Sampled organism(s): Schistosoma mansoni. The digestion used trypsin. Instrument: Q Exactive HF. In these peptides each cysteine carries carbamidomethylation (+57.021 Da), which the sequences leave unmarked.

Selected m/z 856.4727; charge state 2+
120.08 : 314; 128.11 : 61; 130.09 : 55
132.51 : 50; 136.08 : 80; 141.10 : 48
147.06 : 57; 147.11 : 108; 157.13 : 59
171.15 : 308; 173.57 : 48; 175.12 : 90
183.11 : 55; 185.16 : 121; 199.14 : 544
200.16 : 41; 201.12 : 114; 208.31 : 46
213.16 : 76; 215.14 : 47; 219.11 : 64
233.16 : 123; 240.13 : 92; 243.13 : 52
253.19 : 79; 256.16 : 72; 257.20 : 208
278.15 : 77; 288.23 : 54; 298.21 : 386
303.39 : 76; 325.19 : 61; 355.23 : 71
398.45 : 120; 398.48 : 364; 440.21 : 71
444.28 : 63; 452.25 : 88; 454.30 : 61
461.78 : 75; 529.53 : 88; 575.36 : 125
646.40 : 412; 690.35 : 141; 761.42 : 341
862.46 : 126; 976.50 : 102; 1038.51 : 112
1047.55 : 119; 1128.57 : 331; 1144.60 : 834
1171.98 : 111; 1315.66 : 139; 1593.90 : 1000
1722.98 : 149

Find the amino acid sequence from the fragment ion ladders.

The precursor is at m/z 856.4727, its charge is 2+, and its neutral mass is 1710.931 Da.

With water plus a proton (19.018) as the starting point, the y ladder from the C-terminus reads:
y1 147.11: +128.09 = K
y2 278.15: +131.04 = M
y ion 575.36: +297.21 = a gap, left open
y ion 646.40: +71.04 = A
y ion 761.42: +115.02 = maybe D
y ion 862.46: +101.04 = T
y ion 976.50: +114.04 = N
y ion 1047.55: +71.05 = A
y ion 1144.60: +97.05 = P
y ion 1315.66: +171.06 = a gap that fits G + N (order open)
What remains between the final y ion and the whole peptide (MH+)? 396.28 = a gap, left open

b ladder from the N-terminus, baseline proton = 1.007:
b2 199.14: +198.13 = maybe V + V
b3 298.21: +99.07 = V
b ion 454.30: +156.09 = a gap that fits R, or G + V (order open)

From b 298.21, y 1315.66 and the neutral mass: 99.08 = V
From b 454.30, y 1315.66 and the neutral mass: 57.01 = G
From b 454.30, y 1144.60 and the neutral mass: 114.05 = N

Sequence with mass gaps: <gap 198.13>VVGNPANT<gap 115.02>A<gap 297.21>MK.

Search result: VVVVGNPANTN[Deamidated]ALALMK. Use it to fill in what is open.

198.13 Da is VV, whose residues add up to 198.137.
115.02 Da is N[Deamidated], whose residues add up to 115.027.
297.21 Da is LAL, whose residues add up to 297.205.
The peptide's calculated mass is 1710.934 Da.

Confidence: almost certain
Fragment ions: 130.09 (y1-NH3+), 147.11 (y1+), 171.15 (a2+), 199.14 (b2+), 256.16 (int. VVG), 278.15 (y2+), 298.21 (b3+), 355.23 (int. VVVG), 454.30 (b5+), 575.36 (y5+), 646.40 (y6+), 761.42 (y7+), 862.46 (y8+), 976.50 (y9+), 1047.55 (y10+), 1144.60 (y11+), 1315.66 (y13+)